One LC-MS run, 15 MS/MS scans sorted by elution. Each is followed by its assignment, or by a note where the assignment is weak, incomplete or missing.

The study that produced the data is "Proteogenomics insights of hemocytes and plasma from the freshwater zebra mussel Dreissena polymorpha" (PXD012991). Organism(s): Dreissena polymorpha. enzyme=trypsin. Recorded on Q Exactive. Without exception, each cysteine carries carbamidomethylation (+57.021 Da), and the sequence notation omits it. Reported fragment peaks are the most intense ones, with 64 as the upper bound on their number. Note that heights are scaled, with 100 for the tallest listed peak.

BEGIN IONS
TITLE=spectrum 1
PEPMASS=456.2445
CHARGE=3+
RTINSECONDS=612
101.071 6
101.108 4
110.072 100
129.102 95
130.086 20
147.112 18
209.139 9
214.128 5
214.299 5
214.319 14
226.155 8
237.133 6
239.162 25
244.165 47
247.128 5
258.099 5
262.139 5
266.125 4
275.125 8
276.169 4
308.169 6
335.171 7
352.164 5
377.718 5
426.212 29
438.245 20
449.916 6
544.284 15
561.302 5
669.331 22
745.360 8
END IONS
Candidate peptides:
  RVSSNSGGALGHPK (strong, 90%)
Monoisotopic mass: 1365.7113 Da
Bonds covered: 6 of 13
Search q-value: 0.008
Stretches of unproven order: R1-N5, S6-G8, G11-H12
Peak assignments:
101.108 → imm. K
110.072 → imm. H
129.102 → y1-H2O
130.086 → y1-NH3
147.112 → y1
226.155 → y2-H2O
244.165 → y2
276.169 → y5++
308.169 → int LGH
438.245 → y4
544.284 → b5
745.360 → b8

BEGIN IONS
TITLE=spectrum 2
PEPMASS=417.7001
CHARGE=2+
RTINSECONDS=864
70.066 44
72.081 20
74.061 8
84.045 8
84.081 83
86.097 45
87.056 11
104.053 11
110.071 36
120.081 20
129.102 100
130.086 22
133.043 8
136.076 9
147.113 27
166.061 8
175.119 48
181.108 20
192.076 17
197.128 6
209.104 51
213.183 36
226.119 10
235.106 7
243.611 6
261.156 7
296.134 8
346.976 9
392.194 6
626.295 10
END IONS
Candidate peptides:
  AHSFMNK (moderate, 80%)
  other (very weak, 20%)
Peak assignments:
84.081 → imm. K-NH3
87.056 → imm. N
104.053 → imm. M
110.071 → imm. H
120.081 → imm. F
129.102 → y1-H2O
130.086 → y1-NH3
147.113 → y1
181.108 → a2
209.104 → b2
261.156 → y2
296.134 → b3
392.194 → y3
626.295 → y5

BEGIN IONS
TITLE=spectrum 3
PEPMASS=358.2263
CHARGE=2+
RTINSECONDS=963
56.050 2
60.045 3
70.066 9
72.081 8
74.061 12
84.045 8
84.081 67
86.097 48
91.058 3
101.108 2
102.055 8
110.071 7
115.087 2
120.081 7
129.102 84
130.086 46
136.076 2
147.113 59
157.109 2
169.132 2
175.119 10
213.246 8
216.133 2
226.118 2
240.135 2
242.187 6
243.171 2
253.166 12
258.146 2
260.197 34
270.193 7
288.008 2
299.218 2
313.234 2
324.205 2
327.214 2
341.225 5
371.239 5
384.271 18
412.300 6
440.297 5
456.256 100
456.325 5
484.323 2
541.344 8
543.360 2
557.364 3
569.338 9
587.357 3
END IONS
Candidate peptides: unknown

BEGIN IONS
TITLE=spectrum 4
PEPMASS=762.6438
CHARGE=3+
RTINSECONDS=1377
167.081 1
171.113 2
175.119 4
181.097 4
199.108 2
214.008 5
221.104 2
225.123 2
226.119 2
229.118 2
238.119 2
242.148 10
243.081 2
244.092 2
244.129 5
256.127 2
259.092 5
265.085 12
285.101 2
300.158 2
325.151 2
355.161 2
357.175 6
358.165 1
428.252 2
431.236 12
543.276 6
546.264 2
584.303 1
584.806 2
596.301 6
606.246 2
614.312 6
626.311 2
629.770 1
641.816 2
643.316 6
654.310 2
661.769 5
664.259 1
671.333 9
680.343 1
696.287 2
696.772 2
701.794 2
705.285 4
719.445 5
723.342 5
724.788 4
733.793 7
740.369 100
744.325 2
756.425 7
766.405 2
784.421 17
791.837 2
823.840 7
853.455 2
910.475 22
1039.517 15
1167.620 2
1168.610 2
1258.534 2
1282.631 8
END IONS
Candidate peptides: unidentified

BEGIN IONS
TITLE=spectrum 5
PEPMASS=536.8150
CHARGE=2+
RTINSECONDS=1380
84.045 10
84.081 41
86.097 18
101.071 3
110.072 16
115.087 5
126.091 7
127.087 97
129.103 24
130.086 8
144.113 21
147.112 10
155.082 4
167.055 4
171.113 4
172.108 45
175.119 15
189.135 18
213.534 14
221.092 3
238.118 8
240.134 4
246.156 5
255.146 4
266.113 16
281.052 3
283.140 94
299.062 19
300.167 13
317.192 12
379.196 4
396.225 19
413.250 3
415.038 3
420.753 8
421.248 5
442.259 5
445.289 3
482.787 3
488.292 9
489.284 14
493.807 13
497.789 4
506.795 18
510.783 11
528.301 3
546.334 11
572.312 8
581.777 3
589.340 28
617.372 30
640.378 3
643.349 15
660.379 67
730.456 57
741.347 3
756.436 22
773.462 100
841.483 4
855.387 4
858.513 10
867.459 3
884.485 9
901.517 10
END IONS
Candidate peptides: no peptide assigned

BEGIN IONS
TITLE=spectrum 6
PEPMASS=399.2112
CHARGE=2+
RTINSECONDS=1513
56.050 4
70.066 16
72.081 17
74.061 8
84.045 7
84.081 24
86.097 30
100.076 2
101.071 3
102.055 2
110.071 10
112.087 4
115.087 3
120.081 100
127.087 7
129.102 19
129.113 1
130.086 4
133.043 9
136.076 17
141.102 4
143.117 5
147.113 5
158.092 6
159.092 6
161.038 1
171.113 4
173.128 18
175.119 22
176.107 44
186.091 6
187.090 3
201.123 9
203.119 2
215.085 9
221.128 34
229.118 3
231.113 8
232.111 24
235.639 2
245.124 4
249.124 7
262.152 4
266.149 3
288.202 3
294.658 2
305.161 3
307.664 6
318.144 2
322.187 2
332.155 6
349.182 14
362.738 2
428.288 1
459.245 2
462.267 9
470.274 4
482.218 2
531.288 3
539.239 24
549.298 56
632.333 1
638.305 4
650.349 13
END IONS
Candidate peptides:
  FTSLSSR (very strong, 98%)
Monoisotopic mass: 796.4079 Da
Bonds covered: 6 of 6
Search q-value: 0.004
Stretches of unproven order: none
Peak assignments:
74.061 → imm. T
86.097 → imm. L/I
112.087 → imm. R-NH3
120.081 → imm. F
129.113 → imm. R
158.092 → y1-NH3
173.128 → int SL-CO
175.119 → y1
201.123 → int SL
221.128 → a2
231.113 → b2-H2O
245.124 → y2-NH3
249.124 → b2
262.152 → y2
266.149 → y5-H2O++
318.144 → b3-H2O
332.155 → y3-NH3
349.182 → y3
462.267 → y4
531.288 → y5-H2O
549.298 → y5
632.333 → y6-H2O
650.349 → y6

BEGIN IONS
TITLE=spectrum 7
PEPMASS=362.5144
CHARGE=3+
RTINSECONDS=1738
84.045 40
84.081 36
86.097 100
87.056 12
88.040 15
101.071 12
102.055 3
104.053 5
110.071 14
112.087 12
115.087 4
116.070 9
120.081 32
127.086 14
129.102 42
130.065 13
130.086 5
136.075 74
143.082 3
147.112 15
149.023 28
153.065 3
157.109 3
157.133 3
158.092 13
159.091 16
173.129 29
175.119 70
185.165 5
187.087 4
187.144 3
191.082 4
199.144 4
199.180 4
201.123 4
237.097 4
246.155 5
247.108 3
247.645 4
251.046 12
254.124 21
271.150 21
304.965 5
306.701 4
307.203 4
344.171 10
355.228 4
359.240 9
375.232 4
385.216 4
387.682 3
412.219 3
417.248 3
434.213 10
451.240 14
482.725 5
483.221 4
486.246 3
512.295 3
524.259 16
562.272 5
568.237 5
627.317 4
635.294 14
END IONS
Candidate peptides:
  NRYQYWR (moderate, 75%)
  other (very weak, 25%)
Peak assignments:
84.045 → imm. Q-NH3
87.056 → a1
101.071 → imm. Q
112.087 → imm. R-NH3
136.075 → imm. Y
157.109 → y1-H2O
158.092 → y1-NH3
159.091 → imm. W
175.119 → y1
254.124 → b2-NH3
271.150 → b2
344.171 → y2-NH3
434.213 → b3
486.246 → y6++
524.259 → y3
562.272 → b4
635.294 → y4-NH3

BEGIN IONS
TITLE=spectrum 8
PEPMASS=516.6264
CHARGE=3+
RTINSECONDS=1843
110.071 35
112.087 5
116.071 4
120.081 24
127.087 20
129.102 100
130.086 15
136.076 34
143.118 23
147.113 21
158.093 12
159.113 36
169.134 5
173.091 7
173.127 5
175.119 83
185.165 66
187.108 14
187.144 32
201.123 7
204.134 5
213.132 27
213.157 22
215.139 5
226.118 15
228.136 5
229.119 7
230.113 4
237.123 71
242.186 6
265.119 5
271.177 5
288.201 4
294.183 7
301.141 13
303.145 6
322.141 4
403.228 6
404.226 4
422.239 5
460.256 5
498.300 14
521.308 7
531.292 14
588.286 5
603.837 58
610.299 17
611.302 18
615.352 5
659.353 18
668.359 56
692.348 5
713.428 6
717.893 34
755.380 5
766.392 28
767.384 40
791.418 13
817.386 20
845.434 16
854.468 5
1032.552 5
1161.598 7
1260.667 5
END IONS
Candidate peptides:
  IVEPVRVSHGAIDR (strong, 95%)
Monoisotopic mass: 1546.8580 Da
Bonds covered: 7 of 13
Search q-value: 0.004
Stretches of unproven order: P4-V7, S8-H9, G10-A11, I12-D13
Peak assignments:
110.071 → imm. H
112.087 → imm. R-NH3
158.093 → y1-NH3
175.119 → y1
185.165 → a2
213.157 → b2
403.228 → y3
531.292 → y5
603.837 → y11++
659.353 → y12-H2O++
717.893 → y13++
755.380 → y7

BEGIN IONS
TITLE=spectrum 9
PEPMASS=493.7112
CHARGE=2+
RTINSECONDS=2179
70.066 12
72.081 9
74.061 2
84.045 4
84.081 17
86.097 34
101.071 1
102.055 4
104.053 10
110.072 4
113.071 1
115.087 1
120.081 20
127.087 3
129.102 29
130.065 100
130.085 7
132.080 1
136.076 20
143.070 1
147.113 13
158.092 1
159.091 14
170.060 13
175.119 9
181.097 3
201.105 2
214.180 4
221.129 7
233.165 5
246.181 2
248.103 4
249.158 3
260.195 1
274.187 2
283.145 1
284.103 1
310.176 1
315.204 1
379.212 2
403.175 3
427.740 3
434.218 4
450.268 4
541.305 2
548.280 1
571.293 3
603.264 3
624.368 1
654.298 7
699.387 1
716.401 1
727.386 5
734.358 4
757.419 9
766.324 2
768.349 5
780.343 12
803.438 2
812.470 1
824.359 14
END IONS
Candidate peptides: unassigned

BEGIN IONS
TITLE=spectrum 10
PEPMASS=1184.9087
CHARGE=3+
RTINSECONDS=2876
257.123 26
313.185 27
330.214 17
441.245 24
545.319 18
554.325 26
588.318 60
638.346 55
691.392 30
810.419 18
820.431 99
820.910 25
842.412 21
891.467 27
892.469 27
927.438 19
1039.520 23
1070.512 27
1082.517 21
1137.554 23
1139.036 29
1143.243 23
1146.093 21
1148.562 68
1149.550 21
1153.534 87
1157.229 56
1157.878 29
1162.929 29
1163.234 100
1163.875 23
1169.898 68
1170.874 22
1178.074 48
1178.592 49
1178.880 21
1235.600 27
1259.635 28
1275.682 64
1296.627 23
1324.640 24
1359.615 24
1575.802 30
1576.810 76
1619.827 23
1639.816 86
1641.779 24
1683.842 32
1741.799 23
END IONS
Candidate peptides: no confident match

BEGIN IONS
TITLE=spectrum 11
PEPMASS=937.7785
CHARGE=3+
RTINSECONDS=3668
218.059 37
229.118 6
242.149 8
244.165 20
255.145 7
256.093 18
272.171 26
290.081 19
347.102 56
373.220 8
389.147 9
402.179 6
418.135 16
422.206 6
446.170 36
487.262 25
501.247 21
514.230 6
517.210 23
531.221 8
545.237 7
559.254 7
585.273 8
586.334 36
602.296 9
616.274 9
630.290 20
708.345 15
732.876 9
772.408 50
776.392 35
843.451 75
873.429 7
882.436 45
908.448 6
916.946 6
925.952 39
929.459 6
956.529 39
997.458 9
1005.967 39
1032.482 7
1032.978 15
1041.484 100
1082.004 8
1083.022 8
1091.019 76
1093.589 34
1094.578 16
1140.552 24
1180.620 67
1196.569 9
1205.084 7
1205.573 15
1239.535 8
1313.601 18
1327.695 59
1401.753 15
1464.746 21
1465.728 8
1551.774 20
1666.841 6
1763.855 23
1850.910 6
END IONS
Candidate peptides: unidentified

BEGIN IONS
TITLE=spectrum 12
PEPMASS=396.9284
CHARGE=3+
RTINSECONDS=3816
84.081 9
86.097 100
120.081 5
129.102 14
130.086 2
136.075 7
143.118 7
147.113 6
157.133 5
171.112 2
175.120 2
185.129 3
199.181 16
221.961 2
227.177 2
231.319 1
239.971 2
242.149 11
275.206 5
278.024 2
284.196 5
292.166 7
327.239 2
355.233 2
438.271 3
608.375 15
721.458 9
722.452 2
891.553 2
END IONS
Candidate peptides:
  ILAGILGLYKK (very strong, 99%)
Monoisotopic mass: 1187.7642 Da
Bonds covered: 8 of 10
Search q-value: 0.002
Stretches of unproven order: G7-L8
Peak assignments:
84.081 → imm. K-NH3
86.097 → imm. L/I
129.102 → y1-H2O
130.086 → y1-NH3
136.075 → imm. Y
143.118 → int GI-CO
147.113 → y1
157.133 → int LA-CO
171.112 → int GI
185.129 → int LA
199.181 → a2
227.177 → b2
242.149 → int LAG
275.206 → y2
284.196 → int GIL
292.166 → int YK
327.239 → a4
355.233 → b4
438.271 → y3
608.375 → y5
721.458 → y6
891.553 → y8

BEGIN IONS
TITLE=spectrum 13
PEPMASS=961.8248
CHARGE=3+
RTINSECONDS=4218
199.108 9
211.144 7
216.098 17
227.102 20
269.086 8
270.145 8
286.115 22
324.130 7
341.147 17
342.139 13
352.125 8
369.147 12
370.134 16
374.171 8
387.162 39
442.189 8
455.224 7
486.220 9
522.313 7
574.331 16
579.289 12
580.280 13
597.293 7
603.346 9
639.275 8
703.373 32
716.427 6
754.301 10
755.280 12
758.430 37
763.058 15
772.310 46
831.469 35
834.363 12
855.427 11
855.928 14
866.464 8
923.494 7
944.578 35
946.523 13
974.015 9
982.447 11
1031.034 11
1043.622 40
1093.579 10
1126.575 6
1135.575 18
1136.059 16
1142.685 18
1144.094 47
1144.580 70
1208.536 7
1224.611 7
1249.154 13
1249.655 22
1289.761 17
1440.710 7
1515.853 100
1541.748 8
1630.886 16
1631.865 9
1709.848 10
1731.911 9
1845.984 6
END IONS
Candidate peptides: not identified
Seems to contain ions of: NVPATTDMFTEITVQQK (2+, m/z 961.98): y5 603.346, y6 716.427, y8 946.523, y12 1440.710, y13 1541.748, y15 1709.848

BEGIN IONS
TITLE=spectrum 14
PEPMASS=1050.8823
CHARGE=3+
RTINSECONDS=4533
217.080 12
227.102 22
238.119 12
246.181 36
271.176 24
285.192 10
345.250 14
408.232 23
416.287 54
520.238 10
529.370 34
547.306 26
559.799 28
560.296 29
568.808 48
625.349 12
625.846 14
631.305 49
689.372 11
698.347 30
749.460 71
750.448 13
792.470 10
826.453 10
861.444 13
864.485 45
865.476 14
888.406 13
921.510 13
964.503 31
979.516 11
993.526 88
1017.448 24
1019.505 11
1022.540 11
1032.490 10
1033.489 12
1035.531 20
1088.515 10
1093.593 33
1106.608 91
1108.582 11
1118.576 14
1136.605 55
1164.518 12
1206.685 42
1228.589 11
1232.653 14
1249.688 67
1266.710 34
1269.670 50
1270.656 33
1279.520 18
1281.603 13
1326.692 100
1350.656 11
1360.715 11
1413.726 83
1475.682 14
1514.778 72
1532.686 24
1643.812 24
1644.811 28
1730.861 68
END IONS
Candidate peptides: no confident match

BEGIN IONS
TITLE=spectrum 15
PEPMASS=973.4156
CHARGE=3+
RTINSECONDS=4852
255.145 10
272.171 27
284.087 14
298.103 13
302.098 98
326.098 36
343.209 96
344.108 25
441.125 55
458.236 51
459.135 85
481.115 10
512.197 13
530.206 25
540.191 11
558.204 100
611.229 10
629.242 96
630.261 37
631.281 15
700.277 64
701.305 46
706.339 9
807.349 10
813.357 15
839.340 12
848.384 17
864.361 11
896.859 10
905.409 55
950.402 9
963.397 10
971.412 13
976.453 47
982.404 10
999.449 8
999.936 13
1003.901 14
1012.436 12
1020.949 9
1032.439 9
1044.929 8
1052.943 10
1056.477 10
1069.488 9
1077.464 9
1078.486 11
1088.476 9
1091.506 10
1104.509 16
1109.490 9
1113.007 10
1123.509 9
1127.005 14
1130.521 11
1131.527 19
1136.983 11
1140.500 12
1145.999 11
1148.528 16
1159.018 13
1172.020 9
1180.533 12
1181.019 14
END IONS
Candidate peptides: unassigned